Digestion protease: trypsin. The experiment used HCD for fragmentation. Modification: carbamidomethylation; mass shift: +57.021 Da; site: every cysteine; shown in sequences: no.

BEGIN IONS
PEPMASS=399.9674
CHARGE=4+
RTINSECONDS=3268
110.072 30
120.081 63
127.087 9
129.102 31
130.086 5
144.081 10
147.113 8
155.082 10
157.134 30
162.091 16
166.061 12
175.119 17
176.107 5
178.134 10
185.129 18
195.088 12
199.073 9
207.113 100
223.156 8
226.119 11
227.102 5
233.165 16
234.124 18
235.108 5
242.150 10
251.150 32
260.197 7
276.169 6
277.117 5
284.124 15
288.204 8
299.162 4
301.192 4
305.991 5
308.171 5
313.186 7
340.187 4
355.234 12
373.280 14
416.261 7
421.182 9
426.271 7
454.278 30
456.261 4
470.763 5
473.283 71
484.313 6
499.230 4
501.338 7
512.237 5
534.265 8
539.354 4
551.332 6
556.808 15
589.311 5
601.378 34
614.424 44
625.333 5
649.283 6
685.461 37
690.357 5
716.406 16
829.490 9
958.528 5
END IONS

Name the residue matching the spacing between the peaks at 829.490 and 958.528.
Here the gap is 129.038, a match for glutamate (E) with its residue mass of 129.043.

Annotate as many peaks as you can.
y1 at 175.12, y2 at 288.20, y3 at 416.26, y4 at 473.28, y5 at 601.38, y5++ at 301.19, y6 at 716.41, y7 at 829.49, y8 at 958.53, y10++ at 556.81, y11++ at 625.33, b2 at 235.11, y4-NH3 at 456.26, y8-H2O++ at 470.76, b4-H2O++ at 234.12, a2 at 207.11, internal GP-CO at 127.09, internal GP at 155.08, internal HG at 195.09, internal LH-CO at 223.16, internal PE at 227.10, internal QL at 242.15, internal LH at 251.15, internal GPE at 284.12, internal LHG at 308.17, internal PEL at 340.19, internal HGPE at 421.18, immonium H at 110.07, immonium F at 120.08

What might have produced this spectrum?
SFLHGPELDKGQLR
Confidence: 99%